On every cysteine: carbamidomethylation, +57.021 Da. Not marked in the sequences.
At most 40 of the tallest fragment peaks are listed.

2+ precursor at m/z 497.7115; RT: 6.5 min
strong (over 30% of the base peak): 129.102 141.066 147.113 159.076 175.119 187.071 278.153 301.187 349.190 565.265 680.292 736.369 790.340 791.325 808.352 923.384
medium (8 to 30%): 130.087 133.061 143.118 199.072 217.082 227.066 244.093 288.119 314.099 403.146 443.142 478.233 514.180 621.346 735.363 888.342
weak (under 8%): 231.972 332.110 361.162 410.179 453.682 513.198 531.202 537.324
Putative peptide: ADQDSEAMK
Certainty: 99%
PTMs: none
Chemical formula: C38H63N11O18S
Matched intensity: 71%
Source protein: Talin-1 (TLN1, Q9Y490)
Residues whose order the peaks leave open: none
Peak identities:
y1-H2O 129.102
y1-NH3 130.087
y1 147.113
a2 159.076
b2 187.071
int. SE-H2O 199.072
int. SE 217.082
int. DQ 244.093
y2 278.153
int. SEA 288.119
int. DSE-H2O 314.099
int. DSE 332.110
y3 349.190
int. DSEA 403.146
y8-NH3 2+ 453.682
y4 478.233
y5 565.265
y6 680.292
y7-H2O 790.340
y7-NH3 791.325
y7 808.352
y8 923.384

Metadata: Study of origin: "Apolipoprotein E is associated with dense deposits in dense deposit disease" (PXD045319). Organism(s): Homo sapiens. Experimental condition: material: laser-microdissected glomeruli (FFPE kidney biopsy). Protease used: trypsin.